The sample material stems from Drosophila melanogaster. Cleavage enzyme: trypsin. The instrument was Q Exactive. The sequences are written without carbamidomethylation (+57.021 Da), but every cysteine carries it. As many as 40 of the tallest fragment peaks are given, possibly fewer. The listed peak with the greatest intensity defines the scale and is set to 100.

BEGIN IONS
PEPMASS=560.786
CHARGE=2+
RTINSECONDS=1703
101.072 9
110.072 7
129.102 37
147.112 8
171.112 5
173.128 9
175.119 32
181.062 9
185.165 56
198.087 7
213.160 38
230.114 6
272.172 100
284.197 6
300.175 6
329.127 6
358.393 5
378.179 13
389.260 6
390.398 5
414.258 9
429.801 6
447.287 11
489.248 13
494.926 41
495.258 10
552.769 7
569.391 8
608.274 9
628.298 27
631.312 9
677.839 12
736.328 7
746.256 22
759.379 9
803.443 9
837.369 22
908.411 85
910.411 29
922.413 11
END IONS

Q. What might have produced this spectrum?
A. VLATQTECAK - almost certain

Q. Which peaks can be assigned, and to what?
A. 908.411 is y8+; 185.165 is a2+; 213.160 is b2+; 129.102 is y1-H2O+; 837.369 is y7+; 378.179 is y3+; 608.274 is y5+; 101.072 is imm Q; 147.112 is y1+; 736.328 is y6+; 284.197 is b3+

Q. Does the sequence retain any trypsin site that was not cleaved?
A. Zero.